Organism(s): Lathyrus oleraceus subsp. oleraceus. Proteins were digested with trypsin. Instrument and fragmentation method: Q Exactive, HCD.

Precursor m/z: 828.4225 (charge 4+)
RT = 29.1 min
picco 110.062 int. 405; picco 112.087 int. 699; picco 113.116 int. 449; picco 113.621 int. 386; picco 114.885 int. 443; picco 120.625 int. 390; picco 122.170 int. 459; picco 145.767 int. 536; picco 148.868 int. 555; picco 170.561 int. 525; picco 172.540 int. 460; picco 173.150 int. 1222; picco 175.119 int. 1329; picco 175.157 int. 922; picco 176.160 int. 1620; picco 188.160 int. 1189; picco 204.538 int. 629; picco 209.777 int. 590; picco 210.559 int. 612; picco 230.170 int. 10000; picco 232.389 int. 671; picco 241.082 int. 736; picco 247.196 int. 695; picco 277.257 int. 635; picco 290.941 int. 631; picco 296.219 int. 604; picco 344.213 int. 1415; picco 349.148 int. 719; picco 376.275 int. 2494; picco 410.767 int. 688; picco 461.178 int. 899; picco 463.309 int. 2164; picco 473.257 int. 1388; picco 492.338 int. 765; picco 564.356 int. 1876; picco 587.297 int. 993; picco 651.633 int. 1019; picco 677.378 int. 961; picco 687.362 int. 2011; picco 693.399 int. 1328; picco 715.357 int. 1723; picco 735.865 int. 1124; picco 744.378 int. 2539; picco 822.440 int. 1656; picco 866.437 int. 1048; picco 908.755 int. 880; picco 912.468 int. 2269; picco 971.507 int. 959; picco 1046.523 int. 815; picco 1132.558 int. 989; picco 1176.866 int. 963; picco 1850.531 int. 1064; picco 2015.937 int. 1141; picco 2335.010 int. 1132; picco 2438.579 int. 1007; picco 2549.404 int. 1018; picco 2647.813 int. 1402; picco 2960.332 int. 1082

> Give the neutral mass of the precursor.
It is 3309.661 Da, since (m/z − 1.00728) × 4 gives that value.

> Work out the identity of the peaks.
y1	376.28
y2	463.31
y3	564.36
y4	693.40
y5	822.44
y11^2	912.47
b1	344.21
b2	473.26
b3	587.30
b4	715.36
b9^2	744.38
b9-NH3^2	735.87
a4	687.36
intact tag	230.17

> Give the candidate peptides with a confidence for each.
(tmt)-NENQGK(tmt)ENDK(tmt)EEEQEEETSK(tmt)
Confidence: confident

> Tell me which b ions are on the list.
b1, b2, b3, b4 and b9.